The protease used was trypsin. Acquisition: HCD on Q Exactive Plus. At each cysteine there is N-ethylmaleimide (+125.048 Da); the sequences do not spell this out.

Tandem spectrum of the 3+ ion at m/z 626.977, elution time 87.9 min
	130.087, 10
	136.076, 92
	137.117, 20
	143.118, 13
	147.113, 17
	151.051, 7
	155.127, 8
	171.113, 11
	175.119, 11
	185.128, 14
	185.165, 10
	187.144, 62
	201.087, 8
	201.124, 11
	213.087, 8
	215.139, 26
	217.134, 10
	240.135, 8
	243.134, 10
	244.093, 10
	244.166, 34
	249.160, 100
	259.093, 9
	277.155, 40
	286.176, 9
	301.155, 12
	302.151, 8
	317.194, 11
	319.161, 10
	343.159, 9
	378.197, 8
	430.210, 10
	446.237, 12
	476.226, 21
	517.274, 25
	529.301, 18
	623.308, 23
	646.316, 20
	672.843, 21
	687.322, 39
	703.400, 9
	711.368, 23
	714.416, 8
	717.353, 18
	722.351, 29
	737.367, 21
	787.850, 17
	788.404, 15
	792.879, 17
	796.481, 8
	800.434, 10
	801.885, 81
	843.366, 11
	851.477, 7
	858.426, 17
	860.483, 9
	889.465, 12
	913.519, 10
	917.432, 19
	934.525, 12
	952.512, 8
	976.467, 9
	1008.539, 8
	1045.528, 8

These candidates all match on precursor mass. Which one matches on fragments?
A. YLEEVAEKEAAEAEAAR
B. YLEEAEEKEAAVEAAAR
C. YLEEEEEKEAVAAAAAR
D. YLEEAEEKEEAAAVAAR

A - YLEEVAEKEAAEAEAAR. Looking at matched b and y ions, we get 14 for A, 8 for B, 7 for C and 7 for D.

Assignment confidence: 0.99
Matched peaks: y1 (175.119); y3 (317.194); y4 (446.237); y5 (517.274); y6 (646.316); y7 (717.353); y9 (917.432); y10 (1045.528); y12++ (623.308); y13++ (672.843); y14++ (737.367); y15++ (801.885); y16++ (858.426); b2 (277.155); y15-H2O++ (792.879); a2 (249.160); int(VA-CO) (143.118); int(VA) (171.113); int(AE) (201.087); int(LE-CO) (215.139); int(LE) (243.134); int(EE) (259.093); immonium Y (136.076)